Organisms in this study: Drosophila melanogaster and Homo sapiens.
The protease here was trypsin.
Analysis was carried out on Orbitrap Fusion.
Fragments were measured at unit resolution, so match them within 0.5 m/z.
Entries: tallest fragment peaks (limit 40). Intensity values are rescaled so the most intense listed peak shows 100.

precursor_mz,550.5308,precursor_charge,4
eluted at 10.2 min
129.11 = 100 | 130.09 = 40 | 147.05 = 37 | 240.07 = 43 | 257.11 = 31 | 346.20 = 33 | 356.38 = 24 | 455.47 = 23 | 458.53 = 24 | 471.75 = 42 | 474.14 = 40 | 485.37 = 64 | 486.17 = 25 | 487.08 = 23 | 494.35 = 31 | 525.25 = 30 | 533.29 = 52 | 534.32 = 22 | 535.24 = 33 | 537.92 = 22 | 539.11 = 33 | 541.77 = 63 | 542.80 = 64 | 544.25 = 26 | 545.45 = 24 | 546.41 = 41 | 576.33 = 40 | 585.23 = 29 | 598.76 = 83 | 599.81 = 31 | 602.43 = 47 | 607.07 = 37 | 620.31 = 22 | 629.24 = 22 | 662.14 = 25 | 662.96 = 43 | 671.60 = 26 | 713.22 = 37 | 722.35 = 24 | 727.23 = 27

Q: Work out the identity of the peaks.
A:
- y1, 147.05
- y3, 346.20
- y4, 474.14
- y5, 602.43
- y10²⁺, 607.07
- b2, 257.11
- b6, 722.35
- b11²⁺, 671.60
- y5-NH3, 585.23
- y1-H2O or b2²⁺, 129.11
- precursor-H2O⁴⁺, 546.41

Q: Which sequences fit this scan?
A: QQHQAEQHLLQQQQQAQK, 0.99

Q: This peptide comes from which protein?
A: Toutatis, isoform E (tou, A8DYA3, Drosophila melanogaster), residues 552 to 569.

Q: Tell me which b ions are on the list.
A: b2, b6 and b11.